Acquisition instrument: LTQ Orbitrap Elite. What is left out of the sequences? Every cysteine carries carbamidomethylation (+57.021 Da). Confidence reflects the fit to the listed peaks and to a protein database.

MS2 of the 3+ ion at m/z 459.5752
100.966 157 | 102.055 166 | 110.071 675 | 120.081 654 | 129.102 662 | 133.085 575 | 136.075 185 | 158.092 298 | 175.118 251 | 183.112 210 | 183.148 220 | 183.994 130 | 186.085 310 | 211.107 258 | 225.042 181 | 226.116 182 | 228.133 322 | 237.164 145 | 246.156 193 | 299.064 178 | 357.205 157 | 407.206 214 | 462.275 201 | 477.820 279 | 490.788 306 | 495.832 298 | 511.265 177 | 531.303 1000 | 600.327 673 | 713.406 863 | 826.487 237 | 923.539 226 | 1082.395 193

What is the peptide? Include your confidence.
1. INAGPLLS(ph)PMKR - secure

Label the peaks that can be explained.
531.30 y4; 713.41 y6-H3PO4; 600.33 y5-H3PO4; 228.13 b2; 186.09 int. NA; 490.79 y9-H3PO4^2; 158.09 y1-NH3; 211.11 b2-NH3; 175.12 y1; 826.49 y7-H3PO4; 923.54 y8-H3PO4; 462.28 y8-H3PO4^2; 226.12 int. AGP; 511.27 y8^2; 357.21 y6-H3PO4^2

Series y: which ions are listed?
y1, y4 and y8.

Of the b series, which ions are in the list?
b2.

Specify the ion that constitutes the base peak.
The ion y4 accounts for m/z 531.303: the last 4 residues (PMKR), charge 1+.

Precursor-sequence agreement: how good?
The expected m/z is 459.5755, making the error -0.7 ppm.